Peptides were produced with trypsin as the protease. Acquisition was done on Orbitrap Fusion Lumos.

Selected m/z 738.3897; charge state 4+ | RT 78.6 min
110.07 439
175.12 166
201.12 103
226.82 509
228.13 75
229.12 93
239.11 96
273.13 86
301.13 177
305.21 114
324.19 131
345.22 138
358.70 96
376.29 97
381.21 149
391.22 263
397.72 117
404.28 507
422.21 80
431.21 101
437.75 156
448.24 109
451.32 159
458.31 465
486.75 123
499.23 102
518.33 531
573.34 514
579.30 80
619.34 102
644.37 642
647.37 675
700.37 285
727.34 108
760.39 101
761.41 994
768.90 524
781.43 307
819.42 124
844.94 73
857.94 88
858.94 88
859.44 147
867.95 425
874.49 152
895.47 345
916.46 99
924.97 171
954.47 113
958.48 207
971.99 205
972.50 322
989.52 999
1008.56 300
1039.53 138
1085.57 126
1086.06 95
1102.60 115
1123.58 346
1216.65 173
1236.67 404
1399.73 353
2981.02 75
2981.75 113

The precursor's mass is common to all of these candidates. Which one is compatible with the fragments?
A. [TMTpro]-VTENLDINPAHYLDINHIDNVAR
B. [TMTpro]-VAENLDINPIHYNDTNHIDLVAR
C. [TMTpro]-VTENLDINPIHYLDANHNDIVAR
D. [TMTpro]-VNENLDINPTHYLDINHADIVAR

D, which is [TMTpro]-VNENLDINPTHYLDINHADIVAR. Per candidate, the matched b and y ions number 3 for A, 5 for B, 5 for C and 29 for D.

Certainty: 99%
Annotation: {"y1": 175.12, "y3": 345.22, "y4": 458.31, "y5": 573.34, "y6": 644.37, "y7": 781.43, "y7(2+)": 391.22, "y8": 895.47, "y8(2+)": 448.24, "y9": 1008.56, "y10": 1123.58, "y11": 1236.67, "y12": 1399.73, "y12(2+)": 700.37, "y13(2+)": 768.90, "y14(2+)": 819.42, "y15(2+)": 867.95, "y16(2+)": 924.97, "b1": 404.28, "b2": 518.33, "b3": 647.37, "b4": 761.41, "b5": 874.49, "b6": 989.52, "b7": 1102.60, "b8": 1216.65, "b12(2+)": 857.94, "b14(2+)": 971.99, "b16(2+)": 1085.57, "y13-17(2+)": 760.39, "y15-18(2+)": 858.94, "y15-17(2+)": 859.44, "y16-17(2+)": 916.46, "b6-17": 972.50, "a1": 376.29, "internal LD-28": 201.12, "internal NL": 228.13, "internal LD": 229.12, "internal TH": 239.11, "internal HY-28": 273.13, "internal HY": 301.13, "internal PTHY": 499.23, "internal PTHYLD": 727.34, "immonium H": 110.07, "cleaved tag": 305.21}